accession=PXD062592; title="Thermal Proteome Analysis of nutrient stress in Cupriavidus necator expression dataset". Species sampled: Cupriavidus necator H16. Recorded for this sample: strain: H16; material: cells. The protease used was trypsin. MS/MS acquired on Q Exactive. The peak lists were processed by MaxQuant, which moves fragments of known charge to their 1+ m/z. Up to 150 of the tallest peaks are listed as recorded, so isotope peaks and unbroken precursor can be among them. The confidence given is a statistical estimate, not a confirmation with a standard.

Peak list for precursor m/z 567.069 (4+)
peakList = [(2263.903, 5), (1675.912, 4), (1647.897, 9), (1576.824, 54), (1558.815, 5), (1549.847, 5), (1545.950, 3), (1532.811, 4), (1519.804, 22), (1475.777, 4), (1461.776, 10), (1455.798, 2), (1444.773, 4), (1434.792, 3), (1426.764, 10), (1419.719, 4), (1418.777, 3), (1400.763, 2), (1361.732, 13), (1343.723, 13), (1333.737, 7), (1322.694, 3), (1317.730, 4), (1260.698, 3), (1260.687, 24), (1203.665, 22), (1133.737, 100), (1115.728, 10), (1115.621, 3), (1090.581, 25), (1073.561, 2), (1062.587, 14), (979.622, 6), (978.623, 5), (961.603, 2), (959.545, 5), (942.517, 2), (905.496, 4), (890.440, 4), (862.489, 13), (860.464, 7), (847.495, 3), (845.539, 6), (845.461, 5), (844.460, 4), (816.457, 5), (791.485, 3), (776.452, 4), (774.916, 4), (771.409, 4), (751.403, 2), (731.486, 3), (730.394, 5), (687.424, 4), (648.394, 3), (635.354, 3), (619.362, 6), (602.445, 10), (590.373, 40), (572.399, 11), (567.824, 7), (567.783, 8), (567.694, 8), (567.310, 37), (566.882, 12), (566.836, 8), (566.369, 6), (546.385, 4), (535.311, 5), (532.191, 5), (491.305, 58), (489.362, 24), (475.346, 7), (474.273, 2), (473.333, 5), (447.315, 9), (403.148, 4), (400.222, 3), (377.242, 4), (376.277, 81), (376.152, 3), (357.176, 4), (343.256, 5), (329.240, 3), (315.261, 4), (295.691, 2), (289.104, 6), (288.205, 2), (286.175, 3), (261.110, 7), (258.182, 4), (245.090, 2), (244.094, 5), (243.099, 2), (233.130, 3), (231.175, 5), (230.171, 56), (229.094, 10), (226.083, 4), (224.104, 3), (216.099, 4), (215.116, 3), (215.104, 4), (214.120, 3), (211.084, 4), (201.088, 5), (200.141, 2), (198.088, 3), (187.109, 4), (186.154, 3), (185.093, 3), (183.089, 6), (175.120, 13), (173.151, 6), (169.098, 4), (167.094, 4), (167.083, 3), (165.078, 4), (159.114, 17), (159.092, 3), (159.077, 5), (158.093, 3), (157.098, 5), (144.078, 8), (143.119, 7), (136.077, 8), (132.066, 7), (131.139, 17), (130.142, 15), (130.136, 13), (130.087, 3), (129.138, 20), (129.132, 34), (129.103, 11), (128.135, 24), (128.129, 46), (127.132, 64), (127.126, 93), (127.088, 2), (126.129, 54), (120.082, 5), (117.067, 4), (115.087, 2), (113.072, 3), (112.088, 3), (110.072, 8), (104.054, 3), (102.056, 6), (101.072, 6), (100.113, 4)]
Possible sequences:
1. (tmt)-H(cam)ARPNPMLGTTGGVVDK(tmt) - 70%
Precursor neutral mass: 2264.247 Da
Fragment matches: 104.054: Imm-M, 110.072: Imm-H, 112.088: Imm-R-NH3, 126.129: reporter, 127.126: reporter, 127.132: reporter, 128.129: reporter, 128.135: reporter, 129.103: int. GV-CO, 129.132: reporter, 129.138: reporter, 130.136: reporter, 130.142: reporter, 131.139: reporter, 157.098: int. GV, 159.077: int. GT, 187.109: int. VD-CO, 198.088: int. TGG-H2O, 214.120: int. GGV, 215.104: int. VD, 216.099: int. TGG, 230.171: tag ion, 231.175: tag ion isotope, 295.691: y3++, 376.277: y1+, 474.273: y2-NH3+, 491.305: y2+, 590.373: y3+, 751.403: b12-H2O++, 845.461: b5-NH3+, 862.489: b5+, 942.517: b6-NH3+, 959.545: b6+, 1062.587: a7+, 1073.561: b7-NH3+, 1090.581: b7+, 1203.665: b8+, 1260.687: b9+, 1333.737: a10+, 1343.723: b10-H2O+, 1361.732: b10+, 1444.773: b11-H2O+, 1519.804: b12+, 1558.815: b13-H2O+, 1576.824: b13+